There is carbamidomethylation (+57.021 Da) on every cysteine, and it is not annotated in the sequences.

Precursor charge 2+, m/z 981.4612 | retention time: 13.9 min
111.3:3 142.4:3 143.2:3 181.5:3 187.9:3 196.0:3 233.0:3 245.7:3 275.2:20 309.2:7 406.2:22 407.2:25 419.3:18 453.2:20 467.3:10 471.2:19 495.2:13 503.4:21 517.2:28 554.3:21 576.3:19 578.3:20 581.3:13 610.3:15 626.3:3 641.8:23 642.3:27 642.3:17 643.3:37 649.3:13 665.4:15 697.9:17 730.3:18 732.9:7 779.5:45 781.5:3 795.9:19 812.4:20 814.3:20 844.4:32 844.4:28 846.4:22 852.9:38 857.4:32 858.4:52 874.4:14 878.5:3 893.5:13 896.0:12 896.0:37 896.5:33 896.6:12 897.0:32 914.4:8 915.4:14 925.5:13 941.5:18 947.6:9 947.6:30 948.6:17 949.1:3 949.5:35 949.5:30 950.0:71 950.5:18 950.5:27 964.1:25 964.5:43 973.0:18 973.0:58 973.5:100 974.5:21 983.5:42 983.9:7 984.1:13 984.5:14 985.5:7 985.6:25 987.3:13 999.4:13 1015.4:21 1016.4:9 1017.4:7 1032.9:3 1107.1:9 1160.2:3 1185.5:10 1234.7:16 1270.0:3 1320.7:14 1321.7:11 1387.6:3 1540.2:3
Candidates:
#1 NGHWM[Oxidation]SQGTPANYELIK - 90%
Formula: C86H128N24O27S
Monoisotopic mass: 1960.9101 Da
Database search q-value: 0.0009
From protein: Ribonuclease T2-like (RNY1, Q02933)
Protein positions: 325-341
Measured neutral mass: 1960.908 Da
Interpreted peaks: 309.2 (b3), 467.3 (a4), 495.2 (b4), 642.3 (b5), 649.3 (b12++), 665.4 (y5), 779.5 (y6), 857.4 (b7), 896.0 (y15++), 914.4 (b8), 947.6 (y8), 948.6 (y8 13C), 1015.4 (b9), 1016.4 (b9 13C), 1320.7 (y12), 1321.7 (y12 13C)

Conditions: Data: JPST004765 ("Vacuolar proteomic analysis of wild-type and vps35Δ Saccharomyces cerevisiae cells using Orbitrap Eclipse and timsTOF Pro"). Species of origin: Saccharomyces cerevisiae. Proteolysis was carried out with trypsin. Expect fragment mass errors of up to 0.5 m/z.